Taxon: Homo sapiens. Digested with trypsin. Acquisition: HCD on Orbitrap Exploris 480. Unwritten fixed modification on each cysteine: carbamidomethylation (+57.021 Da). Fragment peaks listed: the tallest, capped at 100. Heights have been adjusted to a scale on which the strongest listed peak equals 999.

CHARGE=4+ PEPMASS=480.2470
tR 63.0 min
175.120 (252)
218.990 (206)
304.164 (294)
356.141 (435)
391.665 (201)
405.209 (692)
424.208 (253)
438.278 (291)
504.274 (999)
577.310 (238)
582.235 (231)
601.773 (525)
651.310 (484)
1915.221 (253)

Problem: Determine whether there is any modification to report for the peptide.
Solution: Nope.

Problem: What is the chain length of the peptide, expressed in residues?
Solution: 17 residues in total.

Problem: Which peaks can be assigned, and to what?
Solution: y1 175.120, y2 304.164, y3 405.209, y4 504.274, b3 356.141, b5 582.235, b11^2+ 601.773, b12^2+ 651.310

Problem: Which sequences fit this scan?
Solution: {"SMHPELANAHNVIVTER": "99%"}

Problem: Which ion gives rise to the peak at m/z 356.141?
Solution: At m/z 356.141: b3, corresponding to the first 3 residues (SMH), charge 1+.

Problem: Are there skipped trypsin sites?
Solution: No, none.

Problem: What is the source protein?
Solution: Desmoglein-1 (DSG1, Q02413), residues 938 to 954.